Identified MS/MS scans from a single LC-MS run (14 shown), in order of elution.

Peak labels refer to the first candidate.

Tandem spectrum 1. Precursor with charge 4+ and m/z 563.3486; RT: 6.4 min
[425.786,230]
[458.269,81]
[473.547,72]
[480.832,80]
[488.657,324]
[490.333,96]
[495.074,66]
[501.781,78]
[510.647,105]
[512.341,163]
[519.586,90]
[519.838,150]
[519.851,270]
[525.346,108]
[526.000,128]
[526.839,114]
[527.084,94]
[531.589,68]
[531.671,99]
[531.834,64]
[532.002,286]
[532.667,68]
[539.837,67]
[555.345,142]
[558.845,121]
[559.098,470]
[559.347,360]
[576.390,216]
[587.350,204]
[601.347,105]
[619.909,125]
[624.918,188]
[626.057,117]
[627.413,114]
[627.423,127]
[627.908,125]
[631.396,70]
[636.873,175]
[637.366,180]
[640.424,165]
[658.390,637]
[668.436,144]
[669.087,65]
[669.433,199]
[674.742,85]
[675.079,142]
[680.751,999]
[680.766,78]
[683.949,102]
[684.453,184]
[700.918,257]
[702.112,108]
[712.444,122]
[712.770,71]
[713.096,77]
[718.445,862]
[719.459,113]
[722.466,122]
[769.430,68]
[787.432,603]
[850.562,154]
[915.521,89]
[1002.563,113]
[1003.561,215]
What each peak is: 425.79 is b(8)^2 | 458.27 is y(8)^2 | 480.83 is b(9)-H2O^2 | 488.66 is b(14)^3 | 501.78 is y(9)^2 | 525.35 is b(10)^2 | 531.67 is b(15)^3 | 555.35 is b(16)^3 | 558.85 is precursor-H2O^4 | 559.10 is precursor-NH3^4 | 559.35 is precursor-NH3^4 isotope | 587.35 is y(5) | 601.35 is y(11)^2 | 624.92 is b(12)^2 | 636.87 is y(12)^2 | 658.39 is y(6) | 668.44 is b(13)^2 | 680.75 is y(19)^3 | 700.92 is y(13)^2 | 718.45 is y(20)^3 | 722.47 is b(7) | 769.43 is y(7)-H2O | 787.43 is y(7) | 850.56 is b(8) | 915.52 is y(8) | 1002.56 is y(9)
Match: PLGLRGKKKAAKSKEAARLVE
Certainty: 0.99
Protein: PDZ domain-containing protein GIPC2 (Gipc2, Q9Z2H7)
Species: Mus musculus
Residues the ladder does not order: G3-K7, A11-K12, A17-E21

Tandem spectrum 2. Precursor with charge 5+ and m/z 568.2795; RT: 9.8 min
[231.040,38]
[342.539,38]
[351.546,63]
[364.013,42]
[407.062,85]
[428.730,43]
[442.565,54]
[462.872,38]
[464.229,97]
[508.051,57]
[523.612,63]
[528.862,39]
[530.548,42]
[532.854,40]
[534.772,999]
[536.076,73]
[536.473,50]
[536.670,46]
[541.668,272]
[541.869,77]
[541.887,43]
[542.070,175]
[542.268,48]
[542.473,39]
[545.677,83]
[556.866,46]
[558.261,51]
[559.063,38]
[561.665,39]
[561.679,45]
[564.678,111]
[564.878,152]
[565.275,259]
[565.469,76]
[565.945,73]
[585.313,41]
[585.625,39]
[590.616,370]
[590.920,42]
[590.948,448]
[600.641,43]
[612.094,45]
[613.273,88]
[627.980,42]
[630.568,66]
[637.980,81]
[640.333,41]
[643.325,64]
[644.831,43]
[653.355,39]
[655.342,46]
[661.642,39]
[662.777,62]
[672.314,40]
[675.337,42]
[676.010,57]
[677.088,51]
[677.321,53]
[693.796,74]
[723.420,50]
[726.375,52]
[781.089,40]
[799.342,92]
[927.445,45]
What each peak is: 428.73 is b(7)^2 | 462.87 is y(11)^3 | 464.23 is y(7)^2 | 534.77 is b(9)^2 | 564.68 is precursor-H2O^5 | 564.88 is precursor-NH3^5 | 565.95 is b(14)^3 | 590.62 is y(14)^3 | 590.95 is y(14)^3 isotope | 613.27 is y(5) | 653.36 is b(11)-H2O^2 | 693.80 is y(11)^2 | 726.38 is b(12)^2 | 799.34 is y(6) | 927.45 is y(7)
Match: GMRNQIRPDVRQDESQKWRHGED
Certainty: 0.90
Protein: Autophagy-related protein 2 homolog B (Atg2b, Q80XK6)
Species: Mus musculus
Residues the ladder does not order: G1-R7, P8-D9, V10-Q12, D13-E14, S15-Q16, R19-D23

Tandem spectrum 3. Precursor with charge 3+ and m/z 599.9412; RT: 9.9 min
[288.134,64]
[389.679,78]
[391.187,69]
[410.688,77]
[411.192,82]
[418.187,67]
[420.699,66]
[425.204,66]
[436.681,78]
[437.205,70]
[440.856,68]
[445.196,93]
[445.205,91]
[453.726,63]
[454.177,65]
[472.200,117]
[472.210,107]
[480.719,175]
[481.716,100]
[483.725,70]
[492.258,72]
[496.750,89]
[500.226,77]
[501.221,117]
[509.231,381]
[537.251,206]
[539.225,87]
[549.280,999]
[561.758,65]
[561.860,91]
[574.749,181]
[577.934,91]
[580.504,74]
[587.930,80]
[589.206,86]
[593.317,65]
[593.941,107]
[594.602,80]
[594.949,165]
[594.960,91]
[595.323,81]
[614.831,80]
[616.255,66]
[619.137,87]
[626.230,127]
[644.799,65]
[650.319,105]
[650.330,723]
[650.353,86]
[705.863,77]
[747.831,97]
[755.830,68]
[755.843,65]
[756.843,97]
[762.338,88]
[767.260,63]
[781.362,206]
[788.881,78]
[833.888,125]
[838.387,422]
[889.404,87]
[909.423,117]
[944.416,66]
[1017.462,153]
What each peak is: 391.19 is y(7)^2 | 410.69 is y(8)-H2O^2 | 411.19 is y(8)-NH3^2 | 436.68 is b(9)-NH3^2 | 445.21 is b(9)^2 | 472.21 is b(10)-NH3^2 | 480.72 is b(10)^2 | 492.26 is y(4) | 500.23 is b(11)-H2O^2 | 509.23 is b(11)^2 | 549.28 is y(5) | 574.75 is b(12)^2 | 593.94 is precursor-H2O^3 | 650.33 is y(6) | 781.36 is y(7) | 833.89 is y(17)^2 | 838.39 is y(8) | 889.40 is b(9) | 909.42 is y(9) | 1017.46 is b(11)
Match: MGSNRGASQAGMTGYGRP
Certainty: 0.90
Protein: Transgelin (Tagln, P37804)
Species: Mus musculus
Residues the ladder does not order: G2-Q9, Y15-P18

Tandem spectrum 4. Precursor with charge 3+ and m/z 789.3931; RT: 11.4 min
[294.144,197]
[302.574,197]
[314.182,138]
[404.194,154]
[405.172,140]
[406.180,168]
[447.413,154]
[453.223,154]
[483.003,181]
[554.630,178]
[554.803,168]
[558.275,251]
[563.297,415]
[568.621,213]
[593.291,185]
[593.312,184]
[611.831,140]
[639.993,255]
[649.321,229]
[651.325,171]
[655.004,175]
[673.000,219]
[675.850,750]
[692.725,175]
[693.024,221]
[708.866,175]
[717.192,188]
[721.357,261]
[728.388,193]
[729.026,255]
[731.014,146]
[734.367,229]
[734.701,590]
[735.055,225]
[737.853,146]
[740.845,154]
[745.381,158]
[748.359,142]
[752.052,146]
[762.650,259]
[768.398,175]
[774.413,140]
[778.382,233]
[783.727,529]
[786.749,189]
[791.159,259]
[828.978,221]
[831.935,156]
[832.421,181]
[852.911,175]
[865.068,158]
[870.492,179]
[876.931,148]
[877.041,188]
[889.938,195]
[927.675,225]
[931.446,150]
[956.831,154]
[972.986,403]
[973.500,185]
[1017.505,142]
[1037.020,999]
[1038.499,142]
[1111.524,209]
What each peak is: 294.14 is y(2) | 404.19 is y(3)-H2O | 405.17 is y(3)-NH3 | 563.30 is b(10)^2 | 611.83 is b(11)^2 | 675.85 is b(13)^2 | 783.73 is precursor-NH3^3 | 831.94 is b(17)^2 | 972.99 is b(21)^2 | 1017.51 is y(21)-H2O^2 | 1037.02 is b(22)^2
Match: SVQHMKSQAKPGAPGGTGGPAQQF
Certainty: 0.90
Protein: Ephrin type-B receptor 4 (Ephb4, P54761)
Species: Mus musculus
Residues the ladder does not order: S1-K10, G12-A13, P14-T17, G18-A21, Q23-F24

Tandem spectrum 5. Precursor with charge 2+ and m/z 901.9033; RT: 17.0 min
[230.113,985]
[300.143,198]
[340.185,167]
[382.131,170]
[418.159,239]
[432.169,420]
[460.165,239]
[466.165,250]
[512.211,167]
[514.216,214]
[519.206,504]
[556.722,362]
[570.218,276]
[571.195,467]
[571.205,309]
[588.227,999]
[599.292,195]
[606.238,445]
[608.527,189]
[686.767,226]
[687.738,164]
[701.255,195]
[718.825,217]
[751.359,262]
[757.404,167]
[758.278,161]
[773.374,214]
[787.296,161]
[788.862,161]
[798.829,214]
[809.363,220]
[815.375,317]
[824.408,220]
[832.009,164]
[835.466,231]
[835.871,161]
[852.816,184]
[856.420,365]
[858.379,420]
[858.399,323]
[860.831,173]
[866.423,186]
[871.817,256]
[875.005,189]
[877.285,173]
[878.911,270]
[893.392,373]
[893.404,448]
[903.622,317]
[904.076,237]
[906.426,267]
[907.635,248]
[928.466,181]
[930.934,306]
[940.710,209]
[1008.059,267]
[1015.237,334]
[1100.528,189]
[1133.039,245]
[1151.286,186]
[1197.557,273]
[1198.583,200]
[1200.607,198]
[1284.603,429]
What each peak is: 230.11 is y(2) | 340.19 is int PEI | 418.16 is int SDQS | 432.17 is b(4) | 519.21 is b(5) | 588.23 is b(6)-H2O | 599.29 is y(10)^2 | 606.24 is b(6) | 835.87 is b(15)^2 | 858.40 is y(7) | 893.39 is precursor-NH3^2 | 1100.53 is y(9) | 1197.56 is y(10) | 1284.60 is y(11)
Match: TSDQSSPEIDEDRIPN
Certainty: 0.90
Protein: Protein phosphatase 1 regulatory subunit 1A (Ppp1r1a, Q9ERT9)
Species: Mus musculus
Residues the ladder does not order: T1-Q4, E8-I9, D10-I14

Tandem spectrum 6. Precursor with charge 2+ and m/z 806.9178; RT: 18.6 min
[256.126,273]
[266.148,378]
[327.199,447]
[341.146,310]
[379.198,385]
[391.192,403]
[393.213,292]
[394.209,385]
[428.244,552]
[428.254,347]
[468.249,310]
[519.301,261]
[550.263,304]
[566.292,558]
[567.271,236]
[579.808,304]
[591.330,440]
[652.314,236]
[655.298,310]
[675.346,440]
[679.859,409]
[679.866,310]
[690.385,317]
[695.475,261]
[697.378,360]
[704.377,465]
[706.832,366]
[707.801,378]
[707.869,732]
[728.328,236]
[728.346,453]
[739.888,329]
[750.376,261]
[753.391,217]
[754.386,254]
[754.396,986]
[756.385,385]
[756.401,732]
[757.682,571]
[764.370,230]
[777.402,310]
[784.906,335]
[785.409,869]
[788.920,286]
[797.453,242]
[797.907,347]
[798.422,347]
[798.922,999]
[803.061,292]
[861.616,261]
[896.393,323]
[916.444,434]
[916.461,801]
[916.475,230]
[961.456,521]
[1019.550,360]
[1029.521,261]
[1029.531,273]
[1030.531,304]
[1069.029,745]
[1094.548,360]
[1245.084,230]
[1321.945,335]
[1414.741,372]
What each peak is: 256.13 is b(3) | 391.19 is y(3) | 519.30 is int YAKR | 566.29 is b(6)-H2O | 567.27 is b(6)-NH3 | 697.38 is b(7) | 707.87 is y(12)^2 | 753.39 is y(6) | 754.40 is b(13)^2 | 756.40 is y(13)^2 | 797.91 is precursor-H2O^2 | 798.42 is precursor-NH3^2 | 916.44 is y(7) | 1029.53 is y(8) | 1030.53 is y(8) isotope | 1094.55 is b(10) | 1414.74 is y(12)
Match: TPGSIQLYYAKRES
Certainty: 0.99
Protein: Growth hormone receptor (Ghr, P16882)
Species: Mus musculus
Residues the ladder does not order: S4-Q6, Y9-A10, R12-E13

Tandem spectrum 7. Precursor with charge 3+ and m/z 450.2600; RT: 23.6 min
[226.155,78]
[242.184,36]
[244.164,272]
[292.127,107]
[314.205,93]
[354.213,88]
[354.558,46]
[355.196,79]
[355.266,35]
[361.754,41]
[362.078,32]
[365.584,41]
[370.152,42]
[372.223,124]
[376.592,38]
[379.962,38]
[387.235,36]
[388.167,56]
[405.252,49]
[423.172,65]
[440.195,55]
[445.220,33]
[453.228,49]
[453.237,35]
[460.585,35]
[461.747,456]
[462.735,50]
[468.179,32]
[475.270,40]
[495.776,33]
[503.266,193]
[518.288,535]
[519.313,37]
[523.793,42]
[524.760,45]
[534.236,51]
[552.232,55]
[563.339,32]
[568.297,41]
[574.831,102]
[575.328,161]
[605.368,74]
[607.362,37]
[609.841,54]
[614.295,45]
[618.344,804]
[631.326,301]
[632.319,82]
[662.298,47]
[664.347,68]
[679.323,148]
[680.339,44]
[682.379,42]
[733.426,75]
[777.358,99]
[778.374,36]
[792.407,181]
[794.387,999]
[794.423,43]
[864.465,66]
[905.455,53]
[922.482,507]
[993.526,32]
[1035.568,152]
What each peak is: 226.16 is y(2)-H2O | 244.16 is y(2) | 314.21 is b(3) | 354.21 is y(3)-H2O | 355.20 is y(3)-NH3 | 372.22 is y(3) | 388.17 is int QMQ | 405.25 is int LKY | 423.17 is int YQM | 453.23 is y(7)-NH3^2 | 461.75 is y(7)^2 | 503.27 is y(4) | 518.29 is y(8)^2 | 574.83 is y(9)^2 | 609.84 is y(10)-NH3^2 | 614.30 is y(5)-NH3 | 618.34 is y(10)^2 | 631.33 is y(5) | 777.36 is y(6)-NH3 | 794.39 is y(6) | 905.46 is y(7)-NH3 | 922.48 is y(7) | 1035.57 is y(8)
Match: LSILKYQMQPK
Certainty: 0.99
Protein: Lambda-crystallin homolog (Cryl1, Q99KP3)
Species: Mus musculus
Residues the ladder does not order: P10-K11

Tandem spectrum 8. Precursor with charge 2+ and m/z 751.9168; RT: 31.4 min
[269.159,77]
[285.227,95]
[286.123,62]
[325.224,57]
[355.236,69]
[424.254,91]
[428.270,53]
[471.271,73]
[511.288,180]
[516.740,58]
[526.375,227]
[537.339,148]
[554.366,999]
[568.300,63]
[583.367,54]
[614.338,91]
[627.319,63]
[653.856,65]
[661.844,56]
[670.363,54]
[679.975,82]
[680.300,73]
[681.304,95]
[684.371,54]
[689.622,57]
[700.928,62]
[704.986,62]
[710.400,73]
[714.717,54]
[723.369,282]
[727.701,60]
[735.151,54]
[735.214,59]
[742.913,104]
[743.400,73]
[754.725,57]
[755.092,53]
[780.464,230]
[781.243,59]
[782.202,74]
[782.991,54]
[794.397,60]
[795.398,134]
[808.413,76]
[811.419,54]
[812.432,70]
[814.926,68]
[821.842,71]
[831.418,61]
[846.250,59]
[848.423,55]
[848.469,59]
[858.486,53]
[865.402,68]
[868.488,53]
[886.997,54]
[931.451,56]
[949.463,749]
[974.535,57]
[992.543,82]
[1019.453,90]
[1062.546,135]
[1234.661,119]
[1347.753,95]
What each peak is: 269.16 is y(2) | 285.23 is a(3) | 355.24 is int LQL | 424.25 is b(4)-NH3 | 511.29 is y(4) | 526.38 is a(5) | 537.34 is b(5)-NH3 | 554.37 is b(5) | 568.30 is int PDLEI | 723.37 is y(6) | 742.91 is precursor-H2O^2 | 743.40 is precursor-NH3^2 | 780.46 is b(7) | 931.45 is y(8)-H2O | 949.46 is y(8) | 974.54 is b(9)-H2O | 992.54 is b(9) | 1062.55 is y(9) | 1234.66 is b(11) | 1347.75 is b(12)
Match: KALQLPEPDLEIH
Certainty: 0.99
Protein: Transmembrane protein 126A (Tmem126a, Q9D8Y1)
Species: Mus musculus
Residues the ladder does not order: K1-Q4, P6-E7, P8-D9, L10-E11

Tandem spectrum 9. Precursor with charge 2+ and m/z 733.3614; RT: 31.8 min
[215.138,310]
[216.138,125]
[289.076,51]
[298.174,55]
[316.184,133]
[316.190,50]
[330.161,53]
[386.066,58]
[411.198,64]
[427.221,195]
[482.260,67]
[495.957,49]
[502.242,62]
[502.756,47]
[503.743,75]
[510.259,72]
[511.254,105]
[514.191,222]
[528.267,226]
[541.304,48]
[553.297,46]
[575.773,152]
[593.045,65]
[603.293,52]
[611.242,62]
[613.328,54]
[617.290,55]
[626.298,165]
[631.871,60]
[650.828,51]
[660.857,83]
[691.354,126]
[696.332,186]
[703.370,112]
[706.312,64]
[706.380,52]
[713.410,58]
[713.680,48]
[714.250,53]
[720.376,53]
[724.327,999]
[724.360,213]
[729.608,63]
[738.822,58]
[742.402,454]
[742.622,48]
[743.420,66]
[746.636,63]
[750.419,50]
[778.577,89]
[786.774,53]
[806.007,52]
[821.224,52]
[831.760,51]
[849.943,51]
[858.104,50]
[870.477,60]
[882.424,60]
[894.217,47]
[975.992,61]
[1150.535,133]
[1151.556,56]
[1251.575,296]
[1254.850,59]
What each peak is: 215.14 is y(2) | 298.17 is y(3)-H2O | 316.18 is y(3) | 411.20 is b(8)^2 | 427.22 is y(4)-H2O | 502.24 is b(10)-H2O^2 | 511.25 is b(10)^2 | 514.19 is b(5) | 528.27 is int PSLET | 575.77 is b(11)^2 | 611.24 is b(6) | 617.29 is b(12)-H2O^2 | 626.30 is b(12)^2 | 696.33 is a(7) | 706.31 is b(7)-H2O | 724.33 is b(7) | 724.36 is precursor-H2O^2 | 742.40 is y(7) | 1150.54 is b(11) | 1251.58 is b(12)
Match: SHSDSPLPSLETPV
Certainty: 0.99
Protein: Plasma membrane calcium-transporting ATPase 4 (Atp2b4, Q6Q477)
Species: Mus musculus
Residues the ladder does not order: S1-S5, S9-L10, P13-V14

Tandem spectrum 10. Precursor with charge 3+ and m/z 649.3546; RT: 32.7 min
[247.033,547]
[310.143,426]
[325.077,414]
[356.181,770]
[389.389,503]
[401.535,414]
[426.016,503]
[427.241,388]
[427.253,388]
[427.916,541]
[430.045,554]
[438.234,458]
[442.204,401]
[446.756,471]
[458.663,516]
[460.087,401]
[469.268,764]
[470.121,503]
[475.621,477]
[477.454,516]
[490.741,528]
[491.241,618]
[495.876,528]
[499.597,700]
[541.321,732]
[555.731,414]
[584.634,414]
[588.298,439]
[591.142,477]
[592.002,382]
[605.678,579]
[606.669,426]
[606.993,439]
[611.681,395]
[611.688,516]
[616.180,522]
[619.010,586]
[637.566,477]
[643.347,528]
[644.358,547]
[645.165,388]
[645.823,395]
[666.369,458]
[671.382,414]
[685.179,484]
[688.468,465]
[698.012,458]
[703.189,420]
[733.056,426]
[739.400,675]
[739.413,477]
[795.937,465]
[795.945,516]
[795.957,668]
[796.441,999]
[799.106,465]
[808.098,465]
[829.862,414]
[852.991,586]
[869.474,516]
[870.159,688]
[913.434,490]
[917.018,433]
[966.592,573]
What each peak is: 310.14 is y(2) | 356.18 is b(3) | 427.25 is b(7)^2 | 438.23 is y(3) | 469.27 is b(4) | 490.74 is y(8)^2 | 491.24 is y(8)^2 isotope | 643.35 is precursor-H2O^3 | 666.37 is y(11)-H2O^2 | 739.40 is y(12)^2 | 795.95 is y(13)^2 | 917.02 is y(15)^2 | 966.59 is b(8)
Match: [Acetyl]-AELIQKKLQGEVEKYQ
Certainty: 0.90
Protein: Prefoldin subunit 6 (Pfdn6, Q03958)
Species: Mus musculus
Residues the ladder does not order: E2-L3, Q5-K7, Q9-E13, Y15-Q16

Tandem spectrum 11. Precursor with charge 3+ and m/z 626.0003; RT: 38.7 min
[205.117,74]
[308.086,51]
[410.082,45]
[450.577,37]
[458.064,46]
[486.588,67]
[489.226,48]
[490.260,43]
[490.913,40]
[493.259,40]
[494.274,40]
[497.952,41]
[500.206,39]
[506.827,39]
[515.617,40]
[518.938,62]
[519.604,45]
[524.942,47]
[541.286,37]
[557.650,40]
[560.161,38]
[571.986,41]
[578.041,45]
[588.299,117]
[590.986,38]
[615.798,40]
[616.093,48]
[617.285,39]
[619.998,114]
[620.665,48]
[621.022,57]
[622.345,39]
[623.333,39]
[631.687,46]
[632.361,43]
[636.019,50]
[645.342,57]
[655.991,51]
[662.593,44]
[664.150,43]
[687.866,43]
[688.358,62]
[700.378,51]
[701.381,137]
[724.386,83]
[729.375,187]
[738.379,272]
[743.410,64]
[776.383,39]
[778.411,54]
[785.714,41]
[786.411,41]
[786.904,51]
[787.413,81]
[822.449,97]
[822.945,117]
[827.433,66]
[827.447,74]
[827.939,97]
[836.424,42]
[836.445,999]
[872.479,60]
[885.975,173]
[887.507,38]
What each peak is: 205.12 is y(2) | 489.23 is b(5) | 588.30 is b(6) | 620.00 is precursor-H2O^3 | 622.35 is b(11)^2 | 687.87 is b(12)^2 | 701.38 is b(7) | 729.38 is b(13)-H2O^2 | 738.38 is b(13)^2 | 786.90 is b(14)^2 | 787.41 is b(14)^2 isotope | 827.43 is b(15)-H2O^2 | 827.94 is b(15)-NH3^2 | 836.45 is b(15)^2 | 885.98 is b(16)^2
Match: SGTDKVIKLWDMTPVVS
Certainty: 0.99
Protein: WD repeat and FYVE domain-containing protein 2 (Wdfy2, Q8BUB4)
Species: Mus musculus
Residues the ladder does not order: S1-K5, K8-D11

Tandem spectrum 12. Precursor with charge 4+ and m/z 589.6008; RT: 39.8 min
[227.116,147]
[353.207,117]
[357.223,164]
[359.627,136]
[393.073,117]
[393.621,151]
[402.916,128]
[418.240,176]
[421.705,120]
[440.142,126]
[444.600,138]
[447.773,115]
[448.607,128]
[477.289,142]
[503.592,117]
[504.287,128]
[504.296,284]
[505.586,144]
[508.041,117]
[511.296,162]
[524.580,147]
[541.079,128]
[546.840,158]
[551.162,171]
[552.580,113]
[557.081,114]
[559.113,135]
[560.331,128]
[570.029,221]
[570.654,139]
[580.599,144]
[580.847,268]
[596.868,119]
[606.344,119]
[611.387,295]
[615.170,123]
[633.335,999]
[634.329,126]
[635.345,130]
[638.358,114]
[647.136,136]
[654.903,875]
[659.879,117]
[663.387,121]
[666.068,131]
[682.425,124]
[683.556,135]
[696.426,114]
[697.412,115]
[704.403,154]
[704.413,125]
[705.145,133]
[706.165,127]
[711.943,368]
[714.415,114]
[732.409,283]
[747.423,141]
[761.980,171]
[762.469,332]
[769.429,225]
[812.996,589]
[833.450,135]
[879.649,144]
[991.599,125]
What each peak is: 227.12 is b(2)-NH3 | 357.22 is b(3) | 504.30 is b(4) | 611.39 is y(11)^2 | 633.34 is b(5) | 654.90 is y(12)^2 | 704.41 is a(6) | 732.41 is b(6) | 833.45 is b(7)
Match: SRLFEVTTLSGPRLPKTQLVL
Certainty: 0.90
Protein: Unconventional myosin-VIIb (Myo7b, Q99MZ6)
Species: Mus musculus
Residues the ladder does not order: S1-L3, T8-L9, G11-L21

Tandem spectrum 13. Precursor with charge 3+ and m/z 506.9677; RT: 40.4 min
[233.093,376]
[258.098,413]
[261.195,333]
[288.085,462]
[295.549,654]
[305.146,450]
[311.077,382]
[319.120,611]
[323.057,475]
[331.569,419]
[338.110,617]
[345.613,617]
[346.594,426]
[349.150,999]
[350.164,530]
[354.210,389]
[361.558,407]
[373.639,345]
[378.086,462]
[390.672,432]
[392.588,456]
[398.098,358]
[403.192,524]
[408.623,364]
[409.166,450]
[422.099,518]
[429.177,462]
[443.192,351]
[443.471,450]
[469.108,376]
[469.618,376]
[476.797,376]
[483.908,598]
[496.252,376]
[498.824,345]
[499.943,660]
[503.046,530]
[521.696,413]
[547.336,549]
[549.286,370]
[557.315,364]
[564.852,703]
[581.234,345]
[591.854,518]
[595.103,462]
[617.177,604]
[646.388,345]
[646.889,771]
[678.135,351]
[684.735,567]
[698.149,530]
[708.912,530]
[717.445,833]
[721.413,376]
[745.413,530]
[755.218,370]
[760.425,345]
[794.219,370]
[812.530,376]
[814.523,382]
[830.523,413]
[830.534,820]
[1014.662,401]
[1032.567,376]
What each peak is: 498.82 is y(9)-H2O^2 | 564.85 is y(10)^2 | 646.39 is y(11)^2 | 717.45 is y(6) | 812.53 is y(7)-H2O | 830.53 is y(7) | 1014.66 is y(9)
Match: NIYNAIIDKTLKL
Certainty: 0.90
Protein: Long-chain fatty acid transport protein 2 (Slc27a2, O35488)
Species: Mus musculus
Residues the ladder does not order: N1-I2, A5-I6, D8-L13

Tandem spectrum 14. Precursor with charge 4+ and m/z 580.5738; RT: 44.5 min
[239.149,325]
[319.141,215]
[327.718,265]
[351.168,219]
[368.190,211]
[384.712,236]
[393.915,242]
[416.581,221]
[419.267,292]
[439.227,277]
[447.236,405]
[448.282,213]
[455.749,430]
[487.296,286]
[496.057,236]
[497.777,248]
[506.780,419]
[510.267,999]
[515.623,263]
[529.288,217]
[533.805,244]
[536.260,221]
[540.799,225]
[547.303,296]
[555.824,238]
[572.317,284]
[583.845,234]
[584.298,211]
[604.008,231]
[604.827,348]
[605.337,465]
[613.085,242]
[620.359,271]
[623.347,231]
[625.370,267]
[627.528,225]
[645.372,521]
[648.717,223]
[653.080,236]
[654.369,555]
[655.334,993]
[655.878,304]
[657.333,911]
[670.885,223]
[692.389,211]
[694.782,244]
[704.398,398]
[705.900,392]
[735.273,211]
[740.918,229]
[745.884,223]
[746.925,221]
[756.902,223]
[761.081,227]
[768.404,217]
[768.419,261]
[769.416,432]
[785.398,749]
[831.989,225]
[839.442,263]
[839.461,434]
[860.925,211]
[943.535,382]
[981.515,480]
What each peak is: 319.14 is y(2) | 351.17 is b(4)-NH3 | 368.19 is b(4) | 384.71 is y(6)^2 | 439.23 is b(5) | 447.24 is y(3) | 455.75 is y(8)^2 | 497.78 is b(10)-H2O^2 | 506.78 is b(10)^2 | 510.27 is b(6) | 540.80 is y(10)^2 | 547.30 is b(11)-H2O^2 | 584.30 is y(4) | 604.01 is y(17)^3 | 604.83 is y(12)^2 | 654.37 is y(13)^2 | 655.33 is y(5) | 657.33 is b(7) | 740.92 is b(16)^2 | 768.42 is y(6) | 785.40 is b(8) | 831.99 is y(16)^2 | 839.46 is y(7) | 981.52 is y(9)
Match: PAAQAAFQKVVAGVAAALAHKYH
Certainty: 0.99
Protein: Beta-globin (Hbb-bs, A8DUK4)
Species: Mus musculus
Residues the ladder does not order: P1-Q4, K9-V10, A12-G13, Y22-H23

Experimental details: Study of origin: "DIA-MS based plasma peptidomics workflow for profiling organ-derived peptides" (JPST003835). The sample analysed here came from Mus musculus. Digestion: none; peptides measured without protease treatment. Instrument for these spectra: timsTOF HT.